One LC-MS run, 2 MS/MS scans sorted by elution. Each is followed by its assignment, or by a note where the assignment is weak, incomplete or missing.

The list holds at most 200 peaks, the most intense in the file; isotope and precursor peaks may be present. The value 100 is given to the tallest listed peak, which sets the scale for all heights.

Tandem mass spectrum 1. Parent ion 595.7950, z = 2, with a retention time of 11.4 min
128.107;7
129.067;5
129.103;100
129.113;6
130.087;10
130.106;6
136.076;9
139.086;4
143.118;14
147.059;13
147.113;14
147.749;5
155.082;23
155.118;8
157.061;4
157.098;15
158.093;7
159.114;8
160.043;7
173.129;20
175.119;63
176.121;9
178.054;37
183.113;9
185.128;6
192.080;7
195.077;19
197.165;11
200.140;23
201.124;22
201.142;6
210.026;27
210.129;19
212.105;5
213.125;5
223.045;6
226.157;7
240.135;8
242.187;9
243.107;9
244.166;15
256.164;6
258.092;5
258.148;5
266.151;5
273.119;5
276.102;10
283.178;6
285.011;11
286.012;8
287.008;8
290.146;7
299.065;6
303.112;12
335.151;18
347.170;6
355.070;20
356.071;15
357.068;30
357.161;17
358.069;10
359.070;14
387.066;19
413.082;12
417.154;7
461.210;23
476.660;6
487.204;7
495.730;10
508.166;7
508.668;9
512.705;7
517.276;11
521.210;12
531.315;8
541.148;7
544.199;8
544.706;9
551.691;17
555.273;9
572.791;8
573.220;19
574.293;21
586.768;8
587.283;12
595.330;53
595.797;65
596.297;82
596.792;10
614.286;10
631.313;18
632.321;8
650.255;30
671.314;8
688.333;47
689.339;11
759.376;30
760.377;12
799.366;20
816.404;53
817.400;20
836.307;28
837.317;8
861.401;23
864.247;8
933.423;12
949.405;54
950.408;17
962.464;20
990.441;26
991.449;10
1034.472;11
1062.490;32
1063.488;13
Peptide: KLLE[+57.0215]GEEC[+57.0215]R
Certainty: low, 40%
Other possibilities: KLLEGEE[+57.0215]C[+57.0215]R - very low, 30%; other - very low, 30%
The doubt is over which residue is modified.
Fragment annotation, assuming the first: y1 (175.119); y2 (335.151); y5 (650.255); y6 (836.307); y7 (949.405); y8 (1062.490); b2 (242.187); y1-NH3 (158.093); prec-NH3^2+ (587.283); prec^2+ (595.797); immonium R (129.113); y1 13C (176.121); prec^2+ 13C (596.297); y6 13C (837.317); y7 13C (950.408); y8 13C (1063.488)

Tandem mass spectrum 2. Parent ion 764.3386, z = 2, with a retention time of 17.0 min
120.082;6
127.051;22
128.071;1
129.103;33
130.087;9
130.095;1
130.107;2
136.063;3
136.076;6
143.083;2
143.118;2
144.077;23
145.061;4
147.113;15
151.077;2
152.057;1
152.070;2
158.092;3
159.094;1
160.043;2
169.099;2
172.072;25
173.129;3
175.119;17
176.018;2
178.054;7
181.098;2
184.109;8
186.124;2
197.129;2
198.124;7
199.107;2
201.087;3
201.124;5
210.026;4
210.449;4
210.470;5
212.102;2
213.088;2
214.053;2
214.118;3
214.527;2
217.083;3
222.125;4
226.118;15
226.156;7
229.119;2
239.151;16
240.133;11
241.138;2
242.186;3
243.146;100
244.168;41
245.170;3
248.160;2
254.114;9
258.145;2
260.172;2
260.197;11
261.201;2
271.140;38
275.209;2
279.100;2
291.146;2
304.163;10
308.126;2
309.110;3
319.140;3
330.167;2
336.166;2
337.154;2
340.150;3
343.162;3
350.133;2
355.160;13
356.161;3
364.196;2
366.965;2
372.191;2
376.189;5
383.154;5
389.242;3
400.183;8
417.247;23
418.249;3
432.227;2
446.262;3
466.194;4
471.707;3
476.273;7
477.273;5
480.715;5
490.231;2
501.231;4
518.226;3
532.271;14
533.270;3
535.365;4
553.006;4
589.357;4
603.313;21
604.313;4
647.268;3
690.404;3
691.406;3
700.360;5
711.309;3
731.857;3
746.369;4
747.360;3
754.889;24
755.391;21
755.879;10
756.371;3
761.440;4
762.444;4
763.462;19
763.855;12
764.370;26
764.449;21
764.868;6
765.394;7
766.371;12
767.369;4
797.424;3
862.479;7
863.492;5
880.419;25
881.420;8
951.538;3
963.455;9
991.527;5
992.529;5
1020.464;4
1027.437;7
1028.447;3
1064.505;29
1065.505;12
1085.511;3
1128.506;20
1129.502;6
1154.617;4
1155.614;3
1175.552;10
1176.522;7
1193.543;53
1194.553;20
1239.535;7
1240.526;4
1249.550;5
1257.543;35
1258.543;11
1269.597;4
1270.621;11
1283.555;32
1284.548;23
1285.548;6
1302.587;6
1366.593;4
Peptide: [+57.0215]-NVETM[+15.9949]NYADIER
Certainty: moderate, 80%
Other possibilities: other - very low, 20%
Fragment annotation: y1 (175.119); y2 (304.163); y3 (417.247); y4 (532.271); y5 (603.313); y6 (766.371); y7 (880.419); y9 (1128.506); y10 (1257.543); b1 (172.072); b2 (271.140); b3 (400.183); b4 (501.231); y1-NH3 (158.092); y8-CH4SO (963.455); y9-CH4SO (1064.505); y10-CH4SO (1193.543); y10-H2O (1239.535); b2-NH3 (254.114); b3-NH3 (383.154); a1 (144.077); a2 (243.146); a3 (372.191); internal VE-CO (201.124); internal VE (229.119); internal VET (330.167); internal YAD (350.133); immonium Y (136.076); y3 13C (418.249); y4 13C (533.270); y5 13C (604.313); y6 13C (767.369); y7 13C (881.420); y9-CH4SO 13C (1065.505); y9 13C (1129.502); y10-CH4SO 13C (1194.553); y10 13C (1258.543)

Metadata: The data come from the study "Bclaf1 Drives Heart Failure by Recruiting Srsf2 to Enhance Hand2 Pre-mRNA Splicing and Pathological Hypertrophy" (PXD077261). The biological source of the sample is Mus musculus. The study examines how Bclaf1 drives pathological cardiac hypertrophy and heart failure with reduced ejection fraction in mice, acting with the splicing factor Srsf2 on Hand2 pre-mRNA splicing. The two mass spectrometry runs are in-gel digests of stained protein bands, likely from a pull-down used to identify Bclaf1 interaction partners. For digestion, trypsin was used. Acquisition: HCD on Q Exactive.